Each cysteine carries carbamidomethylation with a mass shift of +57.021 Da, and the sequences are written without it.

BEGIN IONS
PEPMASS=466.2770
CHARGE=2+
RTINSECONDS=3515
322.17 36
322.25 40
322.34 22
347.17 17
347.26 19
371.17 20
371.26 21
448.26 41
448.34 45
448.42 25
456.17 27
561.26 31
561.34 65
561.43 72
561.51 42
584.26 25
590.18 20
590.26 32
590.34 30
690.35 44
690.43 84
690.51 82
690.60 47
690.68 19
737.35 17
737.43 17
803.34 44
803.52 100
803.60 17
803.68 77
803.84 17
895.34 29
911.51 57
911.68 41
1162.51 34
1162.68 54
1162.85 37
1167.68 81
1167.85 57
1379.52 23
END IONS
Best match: AGLEITSIK (near certain)
PTMs: none | Molecular formula: C41H74N10O14 | Protein: Small ribosomal subunit protein uS11 (rpsK, Q6MSP8) | Neutral mass: 930.539 Da | Stretches of unproven order: A1-G2, S7-K9
Assigned peaks:
347.26 → y3
371.26 → b4
448.34 → y4
561.43 → y5
690.43 → y6
803.52 → y7

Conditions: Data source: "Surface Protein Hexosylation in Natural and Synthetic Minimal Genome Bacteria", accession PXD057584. Species in the dataset: Mycoplasmoides genitalium G37 and Mycoplasma mycoides subsp. capri str. GM12. Conditions of this sample: strain: JCVI-Syn3A; material: membrane-enriched cell fraction; genotype: synthetic minimal genome; medium: SP4 medium with 3 mg/mL maltose; time: stationary phase; extract: trypsin/Lys-C digest, C18 cleanup. Protein digestion was performed with trypsin. Tandem mass spectra were obtained on LTQ Orbitrap Velos Pro. Fragment masses are of low resolution, good to about 0.5 m/z.